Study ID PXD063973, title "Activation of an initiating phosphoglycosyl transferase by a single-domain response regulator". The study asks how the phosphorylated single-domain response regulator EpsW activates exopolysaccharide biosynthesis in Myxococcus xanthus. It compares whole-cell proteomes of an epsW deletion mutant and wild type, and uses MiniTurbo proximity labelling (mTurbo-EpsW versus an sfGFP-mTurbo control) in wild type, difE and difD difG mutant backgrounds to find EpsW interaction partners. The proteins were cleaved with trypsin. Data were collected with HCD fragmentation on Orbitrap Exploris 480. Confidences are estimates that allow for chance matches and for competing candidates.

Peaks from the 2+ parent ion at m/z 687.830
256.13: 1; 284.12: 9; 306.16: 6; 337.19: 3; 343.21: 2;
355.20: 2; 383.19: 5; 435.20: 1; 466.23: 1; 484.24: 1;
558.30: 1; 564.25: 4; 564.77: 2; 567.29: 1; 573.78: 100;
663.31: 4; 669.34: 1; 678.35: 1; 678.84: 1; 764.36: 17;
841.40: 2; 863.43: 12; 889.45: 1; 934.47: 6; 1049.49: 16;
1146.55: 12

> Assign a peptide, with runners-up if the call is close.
{"DLPN[+0.9840]AVTVEEMR": 0.99}

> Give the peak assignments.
{"y2": 306.16, "y3": 435.20, "y4": 564.25, "y5": 663.31, "y6": 764.36, "y7": 863.43, "y8": 934.47, "y9": 1049.49, "y10": 1146.55, "y10²⁺": 573.78, "y10-H2O²⁺": 564.77, "int. PN[+0.9840]A": 284.12, "int. PN[+0.9840]AV": 383.19, "int. PN[+0.9840]AVT": 484.24}

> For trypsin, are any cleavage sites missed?
There are none.

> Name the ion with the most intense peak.
At m/z 573.78: y10²⁺, corresponding to the last 10 residues (PNAVTVEEMR), charge 2+.

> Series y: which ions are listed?
y2, y3, y4, y5, y6, y7, y8, y9 and y10.